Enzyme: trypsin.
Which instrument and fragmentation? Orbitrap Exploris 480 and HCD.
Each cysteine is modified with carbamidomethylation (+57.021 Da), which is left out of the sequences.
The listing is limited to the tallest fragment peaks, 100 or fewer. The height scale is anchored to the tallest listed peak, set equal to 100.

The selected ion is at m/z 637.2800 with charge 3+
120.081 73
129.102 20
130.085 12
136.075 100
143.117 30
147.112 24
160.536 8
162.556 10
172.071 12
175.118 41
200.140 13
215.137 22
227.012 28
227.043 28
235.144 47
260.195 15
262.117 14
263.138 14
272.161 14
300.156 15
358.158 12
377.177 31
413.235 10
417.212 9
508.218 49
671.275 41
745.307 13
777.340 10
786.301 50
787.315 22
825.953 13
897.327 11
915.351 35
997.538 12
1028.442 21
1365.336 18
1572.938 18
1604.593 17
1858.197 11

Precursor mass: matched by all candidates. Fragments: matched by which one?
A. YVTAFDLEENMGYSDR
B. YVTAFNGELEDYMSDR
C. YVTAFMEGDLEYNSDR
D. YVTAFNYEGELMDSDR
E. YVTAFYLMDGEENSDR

Choice B (YVTAFNGELEDYMSDR).

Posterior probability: 99%
Peak labels: 120.081 is immonium F | 136.075 is immonium Y | 172.071 is int NG | 175.118 is y1 | 235.144 is a2 | 262.117 is int FN | 263.138 is b2 | 272.161 is int VTA | 300.156 is int GEL | 358.158 is int LED | 377.177 is y3 | 417.212 is b4-H2O | 508.218 is y4 | 671.275 is y5 | 786.301 is y6 | 897.327 is y7-H2O | 915.351 is y7 | 1028.442 is y8